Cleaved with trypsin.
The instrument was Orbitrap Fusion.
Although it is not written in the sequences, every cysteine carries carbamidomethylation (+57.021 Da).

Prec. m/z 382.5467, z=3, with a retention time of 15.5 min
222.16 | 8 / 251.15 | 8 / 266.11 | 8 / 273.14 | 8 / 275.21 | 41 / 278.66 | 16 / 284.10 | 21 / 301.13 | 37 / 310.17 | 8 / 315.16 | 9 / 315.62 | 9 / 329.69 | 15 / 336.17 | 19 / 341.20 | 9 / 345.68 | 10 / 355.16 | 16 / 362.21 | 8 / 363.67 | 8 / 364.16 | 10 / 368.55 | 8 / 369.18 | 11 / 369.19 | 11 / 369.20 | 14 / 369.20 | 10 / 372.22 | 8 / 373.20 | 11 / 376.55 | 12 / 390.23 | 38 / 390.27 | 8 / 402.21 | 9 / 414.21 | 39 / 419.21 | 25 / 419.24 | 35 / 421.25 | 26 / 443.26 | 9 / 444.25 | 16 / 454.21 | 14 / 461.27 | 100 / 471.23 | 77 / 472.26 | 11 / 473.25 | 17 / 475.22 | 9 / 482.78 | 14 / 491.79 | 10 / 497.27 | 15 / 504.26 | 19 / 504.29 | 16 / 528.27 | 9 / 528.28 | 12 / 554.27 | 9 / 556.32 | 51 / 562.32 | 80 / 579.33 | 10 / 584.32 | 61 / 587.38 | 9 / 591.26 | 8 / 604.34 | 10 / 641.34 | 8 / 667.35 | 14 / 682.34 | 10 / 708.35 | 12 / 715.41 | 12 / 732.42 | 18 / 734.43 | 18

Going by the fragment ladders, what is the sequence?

Precursor neutral mass is 1144.618 Da (m/z 382.5467, charge state 3+).

y ladder as read from the C-terminus, with water plus a proton (19.018) as the base:
y2 275.21: +256.19 = maybe K + K
y3 390.23: +115.02 = D
y4 461.27: +71.04 = A
y5 562.32: +101.05 = T
y7 732.42: +170.10 = a gap, perhaps A + V, or G + L/I
Step from the final y ion to the whole peptide (MH+): 413.21 = a gap (residues unknown)

b ladder from the N-terminus, baseline proton = 1.007:
b2 301.13: +300.12 = a gap, perhaps H + Y, or N + W
b3 414.21: +113.08 = L/I
b4 471.23: +57.02 = G
b5 584.32: +113.09 = L/I

These singly charged ions give only part of the sequence: <300.12>LGLTAD<256.19>. Read L as L or I.

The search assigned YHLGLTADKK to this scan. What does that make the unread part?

YH weighs 300.122, for the gap of 300.12.
KK weighs 256.190, for the gap of 256.19.
Its calculated mass is 1144.624 Da, and the precursor gives 1144.618.

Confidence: 99%
Assigned peaks: 275.21 = y2 | 301.13 = b2 | 315.16 = internal-ADK | 329.69 = y6-NH3²⁺ | 376.55 = parent-H2O³⁺ | 390.23 = y3 | 414.21 = b3 | 421.25 = internal-HLGL | 443.26 = y4-H2O | 444.25 = y4-NH3 | 461.27 = y4 | 471.23 = b4 | 482.78 = y9-H2O²⁺ | 491.79 = y9²⁺ | 556.32 = a5 | 562.32 = y5 | 584.32 = b5 | 667.35 = b6-H2O | 732.42 = y7